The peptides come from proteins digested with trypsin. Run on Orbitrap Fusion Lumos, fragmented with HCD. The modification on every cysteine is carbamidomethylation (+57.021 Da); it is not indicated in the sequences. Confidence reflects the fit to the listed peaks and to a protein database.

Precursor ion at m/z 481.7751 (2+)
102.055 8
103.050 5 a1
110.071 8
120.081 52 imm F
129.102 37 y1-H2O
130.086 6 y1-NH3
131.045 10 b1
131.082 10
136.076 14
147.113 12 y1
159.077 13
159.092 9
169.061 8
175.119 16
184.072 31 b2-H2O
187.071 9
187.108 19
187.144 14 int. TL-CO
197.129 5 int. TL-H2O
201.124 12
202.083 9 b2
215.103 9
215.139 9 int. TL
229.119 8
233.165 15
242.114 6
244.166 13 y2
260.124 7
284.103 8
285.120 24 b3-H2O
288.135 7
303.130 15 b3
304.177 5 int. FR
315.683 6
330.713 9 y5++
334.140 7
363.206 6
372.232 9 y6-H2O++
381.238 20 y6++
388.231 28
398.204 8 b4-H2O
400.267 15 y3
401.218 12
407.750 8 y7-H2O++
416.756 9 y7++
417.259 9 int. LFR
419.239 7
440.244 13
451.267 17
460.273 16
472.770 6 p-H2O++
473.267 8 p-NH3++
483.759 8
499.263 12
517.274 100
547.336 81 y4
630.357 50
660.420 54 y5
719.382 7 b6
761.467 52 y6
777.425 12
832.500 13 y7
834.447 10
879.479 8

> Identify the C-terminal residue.
K (lysine).

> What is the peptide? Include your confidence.
[Carbamyl]-SATLFRPK - 0.90